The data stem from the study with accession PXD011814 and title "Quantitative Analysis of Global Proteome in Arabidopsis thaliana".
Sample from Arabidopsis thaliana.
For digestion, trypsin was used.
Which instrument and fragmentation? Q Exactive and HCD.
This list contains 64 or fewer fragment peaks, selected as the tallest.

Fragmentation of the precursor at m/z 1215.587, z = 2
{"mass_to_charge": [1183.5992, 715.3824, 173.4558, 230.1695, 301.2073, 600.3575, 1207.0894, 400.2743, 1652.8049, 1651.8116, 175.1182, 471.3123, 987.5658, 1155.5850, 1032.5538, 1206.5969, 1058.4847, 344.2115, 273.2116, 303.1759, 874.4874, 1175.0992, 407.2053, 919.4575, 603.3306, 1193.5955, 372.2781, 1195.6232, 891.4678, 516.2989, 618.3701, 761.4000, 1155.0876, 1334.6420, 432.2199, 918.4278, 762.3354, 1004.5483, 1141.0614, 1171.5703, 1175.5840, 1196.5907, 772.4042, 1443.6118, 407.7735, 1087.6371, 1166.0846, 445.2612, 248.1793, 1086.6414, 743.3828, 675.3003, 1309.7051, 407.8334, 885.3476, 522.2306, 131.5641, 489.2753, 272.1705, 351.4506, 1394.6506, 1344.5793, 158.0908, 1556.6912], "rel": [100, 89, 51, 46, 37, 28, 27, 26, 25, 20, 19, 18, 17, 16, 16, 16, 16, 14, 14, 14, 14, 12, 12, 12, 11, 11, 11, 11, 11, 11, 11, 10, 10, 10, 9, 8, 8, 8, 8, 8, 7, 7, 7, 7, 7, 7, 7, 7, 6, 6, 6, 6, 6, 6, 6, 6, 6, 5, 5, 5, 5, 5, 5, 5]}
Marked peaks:
175.1182 → y1
303.1759 → y3
432.2199 → y4
675.3003 → y7
762.3354 → y8
918.4278 → y10
301.2073 → b1
400.2743 → b2
471.3123 → b3
600.3575 → b4
715.3824 → b5
772.4042 → b6
1032.5538 → b8
1195.6232 → b9
158.0908 → y1-NH3
1058.4847 → y12-CH4SO
1171.5703 → y13-CH4SO
1651.8116 → b14-NH3
273.2116 → a1
372.2781 → a2
1183.5992 → p-CH4SO^2+
1206.5969 → p-H2O^2+
1207.0894 → p-NH3^2+
230.1695 → tag ion
1652.8049 → b14-NH3 M+1
Peptide: [TMT6plex]-AVAEN[Deamidated]GFLYLGM[Oxidation]GVSGGEEGAR (fairly confident)
Mods: a TMT 6/10/11-plex tag on the N-terminus, deamidation on N5 and oxidation on M12; Monoisotopic mass: 2429.1736 Da; Backbone bonds with an ion: 14 of 21; From protein: 6-phosphogluconate dehydrogenase, decarboxylating 2 (PGD2, Q9FWA3); Location: 119-140; Measured neutral mass: 2429.159 Da; Order not fixed by the main ion series: F7-L8, L10-M12, G13-V14, G16-E18, G20-A21